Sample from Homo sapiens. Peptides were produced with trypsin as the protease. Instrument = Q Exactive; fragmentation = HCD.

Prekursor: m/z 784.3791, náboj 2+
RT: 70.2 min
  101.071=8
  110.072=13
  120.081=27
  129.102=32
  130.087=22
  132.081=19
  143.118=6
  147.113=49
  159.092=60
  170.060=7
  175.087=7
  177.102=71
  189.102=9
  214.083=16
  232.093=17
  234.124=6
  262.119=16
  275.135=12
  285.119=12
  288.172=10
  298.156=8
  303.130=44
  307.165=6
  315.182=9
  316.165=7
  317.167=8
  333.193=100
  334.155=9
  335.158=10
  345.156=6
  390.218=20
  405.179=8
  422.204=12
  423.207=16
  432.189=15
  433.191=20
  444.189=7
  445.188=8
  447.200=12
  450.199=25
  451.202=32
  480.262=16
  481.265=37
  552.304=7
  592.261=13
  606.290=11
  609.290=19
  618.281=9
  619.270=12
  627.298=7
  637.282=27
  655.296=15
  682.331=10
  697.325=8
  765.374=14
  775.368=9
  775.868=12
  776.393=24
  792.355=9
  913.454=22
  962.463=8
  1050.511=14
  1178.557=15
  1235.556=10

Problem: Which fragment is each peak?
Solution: y1 147.11, y2 333.19, y3 390.22, y5 606.29, y7 776.39, y8 913.45, y9 1050.51, y13++ 682.33, b2 262.12, b4 447.20, b6 655.30, b7 792.36, b9 962.46, b12 1235.56, b12++ 618.28, y1-H2O 129.10, y1-NH3 130.09, y2-H2O 315.18, y2-NH3 316.17, b6-H2O 637.28, a1 177.10, a2 234.12, a6 627.30, prec-H2O++ 775.37, prec-NH3++ 775.87, Imm-Q 101.07, Imm-H 110.07, Imm-F 120.08, Imm-W 159.09

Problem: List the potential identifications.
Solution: [+57.0215]-FGQGAHHGLSEGWK
Confidence in the match: probable

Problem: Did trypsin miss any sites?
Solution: No missed cleavages.

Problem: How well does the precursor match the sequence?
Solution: The m/z calculates to 784.3737, so the error is +6.9 ppm.

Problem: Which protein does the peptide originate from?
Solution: Suprabasin (SBSN, Q6UWP8), residues 206 to 219.

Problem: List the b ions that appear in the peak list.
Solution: b2, b4, b6, b7, b9 and b12.